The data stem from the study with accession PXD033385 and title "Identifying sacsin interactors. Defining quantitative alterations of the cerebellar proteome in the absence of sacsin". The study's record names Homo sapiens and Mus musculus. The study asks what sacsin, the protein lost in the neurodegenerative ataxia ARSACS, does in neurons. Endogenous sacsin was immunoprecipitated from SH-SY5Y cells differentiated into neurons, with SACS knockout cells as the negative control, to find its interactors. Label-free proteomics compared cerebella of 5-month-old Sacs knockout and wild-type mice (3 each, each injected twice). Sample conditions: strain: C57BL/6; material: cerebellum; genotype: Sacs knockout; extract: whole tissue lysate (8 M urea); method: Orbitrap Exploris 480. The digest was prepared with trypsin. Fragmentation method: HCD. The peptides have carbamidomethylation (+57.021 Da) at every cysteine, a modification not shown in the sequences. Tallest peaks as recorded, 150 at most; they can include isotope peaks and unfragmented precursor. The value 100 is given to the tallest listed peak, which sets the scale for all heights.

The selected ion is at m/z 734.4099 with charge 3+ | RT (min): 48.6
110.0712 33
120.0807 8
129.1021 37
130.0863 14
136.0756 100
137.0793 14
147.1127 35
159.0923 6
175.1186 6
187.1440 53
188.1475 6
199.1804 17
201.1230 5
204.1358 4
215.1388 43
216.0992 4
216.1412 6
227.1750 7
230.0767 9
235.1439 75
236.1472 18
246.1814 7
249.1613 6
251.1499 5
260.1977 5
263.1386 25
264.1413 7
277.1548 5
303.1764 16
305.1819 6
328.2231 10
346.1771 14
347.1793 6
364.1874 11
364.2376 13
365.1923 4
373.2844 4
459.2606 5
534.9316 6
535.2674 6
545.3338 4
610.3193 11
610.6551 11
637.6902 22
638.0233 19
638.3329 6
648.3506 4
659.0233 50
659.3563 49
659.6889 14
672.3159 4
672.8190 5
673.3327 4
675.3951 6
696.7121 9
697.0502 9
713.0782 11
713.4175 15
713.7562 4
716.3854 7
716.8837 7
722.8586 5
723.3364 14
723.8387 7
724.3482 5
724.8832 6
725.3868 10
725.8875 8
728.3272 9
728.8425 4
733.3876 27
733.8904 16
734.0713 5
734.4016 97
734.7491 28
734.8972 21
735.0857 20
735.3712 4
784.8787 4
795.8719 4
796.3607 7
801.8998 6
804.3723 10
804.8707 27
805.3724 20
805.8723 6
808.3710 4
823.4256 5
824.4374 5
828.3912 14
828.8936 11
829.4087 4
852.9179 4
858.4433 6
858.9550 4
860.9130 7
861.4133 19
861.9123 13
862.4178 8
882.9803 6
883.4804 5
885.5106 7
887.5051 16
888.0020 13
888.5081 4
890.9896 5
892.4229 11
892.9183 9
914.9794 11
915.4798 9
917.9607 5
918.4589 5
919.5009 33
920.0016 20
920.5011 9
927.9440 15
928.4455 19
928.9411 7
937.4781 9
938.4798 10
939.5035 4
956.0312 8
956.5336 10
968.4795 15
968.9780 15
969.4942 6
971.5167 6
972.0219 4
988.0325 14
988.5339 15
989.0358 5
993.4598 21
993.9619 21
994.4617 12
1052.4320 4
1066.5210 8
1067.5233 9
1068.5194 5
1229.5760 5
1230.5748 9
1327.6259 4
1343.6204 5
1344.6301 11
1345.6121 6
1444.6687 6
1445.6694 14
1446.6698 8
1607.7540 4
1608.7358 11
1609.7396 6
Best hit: ILHGGM[Oxidation]IDRQGLLHVGDIIK
Estimated confidence: 0.90
Mods: oxidation on M6 | Formula: C97H165N29O27S | Theoretical neutral mass: 2200.2150 Da | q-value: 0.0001 | Measured neutral mass: 2200.208 Da | Residues the ladder does not order: G5-V15, G16-D17
Ion assignments: H immonium at 110.0712; y1-H2O at 129.1021; y1-NH3 at 130.0863; y1 at 147.1127; y3++ at 187.1440; a2 at 199.1804; b2 at 227.1750; y2 at 260.1977; b3 at 364.2376; internal LHGG at 365.1923; y3 at 373.2844; y5 at 545.3338; y18+++ at 659.0233; y18+++ iso1 at 659.3563; y18+++ iso2 at 659.6889; parent-CH4SO+++ at 713.0782; parent-CH4SO+++ iso1 at 713.4175; parent-CH4SO+++ iso2 at 713.7562; y17-CH4SO++ at 887.5051; y17-CH4SO++ iso1 at 888.0020; y17-CH4SO++ iso2 at 888.5081; y16++ at 890.9896; b17++ at 914.9794; b17++ iso1 at 915.4798; y17++ at 919.5009; y17++ iso1 at 920.0016; y17++ iso2 at 920.5011; y18-CH4SO++ at 956.0312; y18-CH4SO++ iso1 at 956.5336; b18++ at 971.5167; b18++ iso1 at 972.0219; y18++ at 988.0325; y18++ iso1 at 988.5339; y18++ iso2 at 989.0358
Looks chimeric with: YVTLIYTNYENGKNDYVK, charge 3, m/z 733.03; its peaks: y2 at 246.1814; b2 at 263.1386; b3 at 364.1874; y7 at 823.4256; y8 at 937.4781; y9 at 1066.5210; y10 at 1229.5760; y11 at 1343.6204; y12 at 1444.6687